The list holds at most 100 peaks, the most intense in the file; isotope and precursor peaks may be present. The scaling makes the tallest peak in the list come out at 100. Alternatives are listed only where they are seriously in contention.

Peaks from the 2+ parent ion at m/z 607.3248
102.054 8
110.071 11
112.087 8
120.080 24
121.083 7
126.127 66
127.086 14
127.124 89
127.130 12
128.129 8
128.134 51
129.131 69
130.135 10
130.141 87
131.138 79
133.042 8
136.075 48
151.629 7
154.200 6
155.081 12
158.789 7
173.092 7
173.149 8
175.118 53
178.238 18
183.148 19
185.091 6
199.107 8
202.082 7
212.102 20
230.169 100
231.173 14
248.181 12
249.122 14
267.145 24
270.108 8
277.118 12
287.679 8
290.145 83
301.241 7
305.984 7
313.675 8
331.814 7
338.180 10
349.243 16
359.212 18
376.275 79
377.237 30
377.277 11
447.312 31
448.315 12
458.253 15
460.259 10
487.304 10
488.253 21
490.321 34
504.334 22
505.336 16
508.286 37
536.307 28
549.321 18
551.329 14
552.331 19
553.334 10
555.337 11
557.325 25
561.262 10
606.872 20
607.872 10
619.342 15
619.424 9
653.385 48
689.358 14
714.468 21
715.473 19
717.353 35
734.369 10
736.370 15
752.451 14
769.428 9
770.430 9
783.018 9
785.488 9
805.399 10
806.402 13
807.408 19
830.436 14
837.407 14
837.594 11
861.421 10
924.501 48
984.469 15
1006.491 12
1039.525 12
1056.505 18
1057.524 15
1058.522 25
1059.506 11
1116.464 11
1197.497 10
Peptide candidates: {"[TMT6plex]-FLYVGDDR": "98%"}
Elemental formula: C53[13C]4H85N12[15N]O16 | Mass error: +0.7 ppm | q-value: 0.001 | From protein: Guanine deaminase (GDA, A0ABI7ZYE6) | Taxon: Felis catus | Measured neutral mass: 1212.635 Da | Residues the ladder does not order: G5-D6
Marked peaks: 112.087 -> R-NH3 immonium, 120.080 -> F immonium, 126.127 -> tag reporter, 127.124 -> tag reporter, 127.130 -> tag reporter, 128.129 -> tag reporter, 128.134 -> tag reporter, 129.131 -> tag reporter, 130.135 -> tag reporter, 130.141 -> tag reporter, 131.138 -> tag reporter, 136.075 -> Y immonium, 175.118 -> y1, 230.169 -> cleaved tag, 231.173 -> cleaved tag 13C, 290.145 -> y2, 349.243 -> a1, 377.237 -> b1, 490.321 -> b2, 561.262 -> y5, 653.385 -> b3, 752.451 -> b4, 837.407 -> y7, 924.501 -> b6, 1039.525 -> b7

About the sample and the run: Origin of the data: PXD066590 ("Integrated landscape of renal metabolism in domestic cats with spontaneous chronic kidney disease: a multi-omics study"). The specimen is from Felis catus. The sample: material: kidney cortex. The peptides result from digestion with trypsin. These spectra were measured on Orbitrap Fusion Lumos.